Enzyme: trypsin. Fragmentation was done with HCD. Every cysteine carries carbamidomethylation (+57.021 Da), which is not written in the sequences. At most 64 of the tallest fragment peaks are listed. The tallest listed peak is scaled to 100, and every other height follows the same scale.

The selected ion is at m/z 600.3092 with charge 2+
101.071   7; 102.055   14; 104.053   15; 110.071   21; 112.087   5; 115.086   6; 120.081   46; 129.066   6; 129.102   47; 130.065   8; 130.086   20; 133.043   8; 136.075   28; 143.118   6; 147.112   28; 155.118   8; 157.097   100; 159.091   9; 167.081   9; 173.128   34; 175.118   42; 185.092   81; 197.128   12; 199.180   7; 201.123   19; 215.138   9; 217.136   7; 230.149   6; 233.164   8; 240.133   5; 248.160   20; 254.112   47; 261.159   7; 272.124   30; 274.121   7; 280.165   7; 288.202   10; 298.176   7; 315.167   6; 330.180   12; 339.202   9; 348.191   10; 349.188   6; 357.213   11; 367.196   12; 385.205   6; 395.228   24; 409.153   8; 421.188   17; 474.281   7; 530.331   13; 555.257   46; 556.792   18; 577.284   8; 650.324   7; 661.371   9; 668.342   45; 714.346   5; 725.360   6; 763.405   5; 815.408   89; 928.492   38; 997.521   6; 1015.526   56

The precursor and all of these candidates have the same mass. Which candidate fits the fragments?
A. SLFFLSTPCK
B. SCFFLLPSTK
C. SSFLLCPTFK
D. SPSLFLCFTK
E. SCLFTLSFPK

D, i.e. SPSLFLCFTK. The counts of b and y ions that match are 4 for A, 3 for B, 3 for C, 12 for D and 2 for E.

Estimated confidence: near certain
Assignments:
| m/z | ion |
|---|---|
| 120.081 | imm(F) |
| 129.102 | y1-H2O |
| 130.086 | y1-NH3 |
| 133.043 | imm(C(cam)) |
| 147.112 | y1 |
| 157.097 | a2 |
| 167.081 | b2-H2O |
| 173.128 | int(SL-CO) |
| 185.092 | b2 |
| 201.123 | int(SL) |
| 230.149 | y2-H2O |
| 233.164 | int(LF-CO) |
| 248.160 | y2 |
| 254.112 | b3-H2O |
| 261.159 | int(LF) |
| 272.124 | b3 |
| 274.121 | int(LC) |
| 280.165 | int(PSL-H2O) |
| 298.176 | int(PSL) |
| 330.180 | int(SLF-H2O) |
| 348.191 | int(SLF) |
| 357.213 | a4 |
| 367.196 | b4-H2O |
| 385.205 | b4 |
| 395.228 | y3 |
| 409.153 | int(CFT) |
| 421.188 | int(FLC) |
| 555.257 | y4 |
| 556.792 | y9^2 |
| 668.342 | y5 |
| 815.408 | y6 |
| 928.492 | y7 |
| 997.521 | y8-H2O |
| 1015.526 | y8 |